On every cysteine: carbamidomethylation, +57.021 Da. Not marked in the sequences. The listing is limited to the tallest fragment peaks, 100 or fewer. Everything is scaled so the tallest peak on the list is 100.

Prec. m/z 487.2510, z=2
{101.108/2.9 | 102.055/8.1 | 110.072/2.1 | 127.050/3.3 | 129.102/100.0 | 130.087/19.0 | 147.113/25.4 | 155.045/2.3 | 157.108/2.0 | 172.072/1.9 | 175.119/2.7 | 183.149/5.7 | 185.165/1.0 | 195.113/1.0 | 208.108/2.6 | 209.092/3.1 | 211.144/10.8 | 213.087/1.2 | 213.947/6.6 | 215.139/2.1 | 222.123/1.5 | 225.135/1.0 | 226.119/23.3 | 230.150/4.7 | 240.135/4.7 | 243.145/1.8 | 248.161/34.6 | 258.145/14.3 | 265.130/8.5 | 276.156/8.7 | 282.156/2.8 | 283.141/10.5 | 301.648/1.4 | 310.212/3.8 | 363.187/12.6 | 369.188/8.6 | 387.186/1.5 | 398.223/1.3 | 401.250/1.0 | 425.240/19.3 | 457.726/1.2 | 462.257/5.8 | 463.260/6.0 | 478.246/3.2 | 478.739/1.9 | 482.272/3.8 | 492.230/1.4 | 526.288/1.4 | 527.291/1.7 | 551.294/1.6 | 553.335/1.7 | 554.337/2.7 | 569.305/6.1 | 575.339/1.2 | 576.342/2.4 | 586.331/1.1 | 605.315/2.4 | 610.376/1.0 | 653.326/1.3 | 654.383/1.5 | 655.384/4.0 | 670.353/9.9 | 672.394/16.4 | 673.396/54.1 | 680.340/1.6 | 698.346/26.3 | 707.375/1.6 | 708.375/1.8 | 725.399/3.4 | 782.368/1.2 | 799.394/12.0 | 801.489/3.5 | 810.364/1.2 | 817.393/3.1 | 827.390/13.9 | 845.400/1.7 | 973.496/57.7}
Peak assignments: 147.113 y_1 | 276.156 y_2 | 492.230 y_4 | 605.315 y_5 | 817.393 y_7 | 369.188 b_3 | 482.272 b_4 | 569.305 b_5 | 698.346 b_6 | 827.390 b_7 | 129.102 y_1-18 | 130.087 y_1-17 | 258.145 y_2-18 | 387.186 y_3-18 | 551.294 b_5-18 | 680.340 b_6-18 | 810.364 b_7-17 | 670.353 a_6 | 799.394 a_7 | 478.246 p-18^2+ | 478.739 p-17^2+ | 973.496 p | 101.108 imm K | 102.055 imm E
Rank 1: RPDISEEK
Assignment confidence: high
PTMs: none
Monoisotopic mass: 972.4876 Da
Precursor mass error: -0.2 ppm
Explained intensity: 53%
Bonds covered: 6 of 7
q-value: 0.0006
Precursor neutral mass: 972.487 Da

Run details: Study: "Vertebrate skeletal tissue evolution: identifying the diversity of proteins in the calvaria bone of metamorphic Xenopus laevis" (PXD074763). Sample species: Xenopus laevis. The study characterises the protein composition of calvaria (frontoparietal) bone from metamorphic Xenopus laevis tadpoles, to compare variation between sister proteins produced by gene duplication. Bone matrix proteins were extracted sequentially with guanidine (E1) and then EDTA (E2) and analysed by shotgun proteomics. Stage NF60 calvaria cleaned with collagenase/trypsin and dried, chondroitinase-treated, then extracted sequentially with 4 M guanidine (E1) and 0.5 M EDTA (E2). SP3 cleanup and trypsin digestion, reversed-phase nanoLC on UltiMate 3000 with Q Exactive HF-X, HCD. Conditions of this sample: material: calvaria bone (frontoparietal); time: stage NF60 (metamorphic tadpole). Proteolysis was carried out with trypsin. Acquired on Q Exactive HF-X. The software merged each recognised isotope cluster into one peak at charge 1.